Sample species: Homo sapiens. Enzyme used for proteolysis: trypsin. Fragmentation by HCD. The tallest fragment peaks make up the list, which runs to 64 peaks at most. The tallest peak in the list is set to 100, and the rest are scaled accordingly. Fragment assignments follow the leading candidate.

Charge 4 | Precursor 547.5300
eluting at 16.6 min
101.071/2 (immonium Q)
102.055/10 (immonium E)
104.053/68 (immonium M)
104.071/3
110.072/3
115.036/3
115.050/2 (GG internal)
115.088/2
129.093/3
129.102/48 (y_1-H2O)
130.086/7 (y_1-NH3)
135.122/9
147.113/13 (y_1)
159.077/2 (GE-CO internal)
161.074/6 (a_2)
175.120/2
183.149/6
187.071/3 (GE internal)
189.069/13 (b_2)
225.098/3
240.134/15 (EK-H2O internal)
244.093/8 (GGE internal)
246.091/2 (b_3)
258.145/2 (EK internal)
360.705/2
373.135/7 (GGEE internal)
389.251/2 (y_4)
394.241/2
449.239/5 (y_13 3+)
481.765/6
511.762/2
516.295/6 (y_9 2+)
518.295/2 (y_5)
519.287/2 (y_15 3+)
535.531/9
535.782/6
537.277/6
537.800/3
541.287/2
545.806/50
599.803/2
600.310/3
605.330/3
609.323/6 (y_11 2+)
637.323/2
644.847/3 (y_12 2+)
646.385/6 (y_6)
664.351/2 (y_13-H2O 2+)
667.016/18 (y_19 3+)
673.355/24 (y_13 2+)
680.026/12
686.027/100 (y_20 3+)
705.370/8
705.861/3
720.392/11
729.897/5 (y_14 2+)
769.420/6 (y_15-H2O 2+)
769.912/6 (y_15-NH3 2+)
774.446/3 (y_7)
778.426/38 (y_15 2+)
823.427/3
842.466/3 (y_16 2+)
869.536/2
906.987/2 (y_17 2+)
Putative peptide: MGGEEKPIGAGEEKQKEGGKK
Match confidence: 99%
Molecular formula: C91H155N27O33S
Calculated monoisotopic mass: 2186.1001 Da
Precursor mass error: -4.2 ppm
Intensity explained: 72%
Cleavages seen: 16 of 20
Taxon: Homo sapiens
Observed mass: 2186.091 Da
Order not fixed by the main ion series: G11-E12, E13-K14, G18-K20